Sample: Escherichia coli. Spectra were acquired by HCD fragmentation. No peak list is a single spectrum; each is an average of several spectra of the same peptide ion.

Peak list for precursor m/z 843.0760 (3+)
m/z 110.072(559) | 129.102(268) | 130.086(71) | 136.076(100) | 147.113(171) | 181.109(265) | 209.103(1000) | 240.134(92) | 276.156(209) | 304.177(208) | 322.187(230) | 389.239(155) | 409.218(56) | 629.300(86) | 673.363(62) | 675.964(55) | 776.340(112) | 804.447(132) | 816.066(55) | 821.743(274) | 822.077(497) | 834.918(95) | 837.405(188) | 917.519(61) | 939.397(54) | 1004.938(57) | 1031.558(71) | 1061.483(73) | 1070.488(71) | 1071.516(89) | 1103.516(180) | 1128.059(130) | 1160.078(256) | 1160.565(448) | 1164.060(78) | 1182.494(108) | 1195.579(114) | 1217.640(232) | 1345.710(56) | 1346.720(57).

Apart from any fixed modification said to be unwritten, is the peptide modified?
Modified: yes (oxidation on M7).

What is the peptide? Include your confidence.
HAISGYM(ox)YNEKGENLSNTLIEK
Assignment confidence: 0.99

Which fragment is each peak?
imm. H (110.07) | y1-H2O (129.10) | y1-NH3 (130.09) | imm. Y (136.08) | y1 (147.11) | a2 (181.11) | b2 (209.10) | y2 (276.16) | b3-H2O (304.18) | b3 (322.19) | y3 (389.24) | b4 (409.22) | b6 (629.30) | y12++ (673.36) | b7 (776.34) | y7 (804.45) | prec-CH4SO+++ (821.74) | prec-CH4SO+++ 13C (822.08) | prec-NH3+++ (837.41) | y8 (917.52) | b8 (939.40) | b18-NH3++ (1004.94) | y9 (1031.56) | b19-NH3++ (1061.48) | y19-CH4SO++ (1071.52) | y19++ (1103.52) | y20-CH4SO++ (1128.06) | y20++ (1160.08) | y20++ 13C (1160.57) | b10 (1182.49) | y21++ (1195.58) | y11 (1217.64) | y12 (1345.71) | y12 13C (1346.72)

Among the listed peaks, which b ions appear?
b2, b3, b4, b6, b7, b8 and b10.

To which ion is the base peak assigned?
The peak at m/z 209.103 is the ion b2, which here means the first 2 residues (HA), charge 1+.